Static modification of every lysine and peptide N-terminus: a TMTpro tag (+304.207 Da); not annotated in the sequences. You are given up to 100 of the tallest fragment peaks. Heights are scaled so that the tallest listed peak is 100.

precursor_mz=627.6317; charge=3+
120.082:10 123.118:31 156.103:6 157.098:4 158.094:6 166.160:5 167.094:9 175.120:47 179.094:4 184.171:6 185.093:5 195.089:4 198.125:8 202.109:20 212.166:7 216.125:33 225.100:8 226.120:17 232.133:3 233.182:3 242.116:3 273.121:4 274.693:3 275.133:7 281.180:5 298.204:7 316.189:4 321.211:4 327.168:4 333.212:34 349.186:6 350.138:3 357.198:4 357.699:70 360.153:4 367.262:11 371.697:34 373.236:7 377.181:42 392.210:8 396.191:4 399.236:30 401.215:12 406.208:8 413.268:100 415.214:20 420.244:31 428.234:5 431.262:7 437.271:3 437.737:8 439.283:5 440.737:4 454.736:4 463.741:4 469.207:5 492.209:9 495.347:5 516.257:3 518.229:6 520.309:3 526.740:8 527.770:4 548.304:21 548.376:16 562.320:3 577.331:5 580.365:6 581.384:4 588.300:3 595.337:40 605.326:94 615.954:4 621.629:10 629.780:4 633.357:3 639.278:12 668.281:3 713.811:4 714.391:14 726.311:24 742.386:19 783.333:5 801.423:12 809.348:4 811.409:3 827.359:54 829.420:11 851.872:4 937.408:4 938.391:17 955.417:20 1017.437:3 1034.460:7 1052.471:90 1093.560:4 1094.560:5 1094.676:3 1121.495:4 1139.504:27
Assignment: DQGHSPQTSFDSDR (near certain, 99%)
Elemental formula: C71[13C]7H118N22[15N]2O30; Monoisotopic mass: 1879.8621 Da; Mass error: +5.9 ppm; Explained intensity: 57%; Cleavages seen: 12 of 13; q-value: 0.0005; Protein: FERM domain-containing protein 4B (Frmd4b, Q920B0); Neutral mass: 1879.873 Da; Order not fixed by the main ion series: S12-D13
Peak assignments:
y1 175.120
y3 377.181
y4 492.209
y5 639.278
y6 726.311
y7 827.359
y8 955.417
y9 1052.471
y9(2+) 526.740
y10 1139.504
b1 420.244
b2 548.304
b3 605.326
b4 742.386
b4(2+) 371.697
b5 829.420
b5(2+) 415.214
b6(2+) 463.741
b7(2+) 527.770
y1-17 158.094
y2-17 273.121
y3-17 360.153
y7-18 809.348
y8-18 937.408
y8-17 938.391
y8-18(2+) 469.207
y9-18 1034.460
y9-17(2+) 518.229
y10-18 1121.495
y11-18(2+) 629.780
b3-17 588.300
b5-18 811.409
b5-18(2+) 406.208
b6-18(2+) 454.736
a2 520.309
a3 577.331
a4 714.391
a5 801.423
parent-18(3+) 621.629
internal-SP-28 157.098
internal-GH-28 167.094
internal-SP 185.093
internal-GH 195.089
internal-PQ-28 198.125
internal-HS 225.100
internal-PQ 226.120
internal-PQT 327.168
internal-SFD 350.138
Imm-F 120.082

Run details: The sample was taken from Mus musculus. Sample details: run type: fraction series; material: hippocampus; fraction: 15. enzyme=trypsin. For these measurements the instrument was Orbitrap Exploris 480 and fragmentation was done by HCD.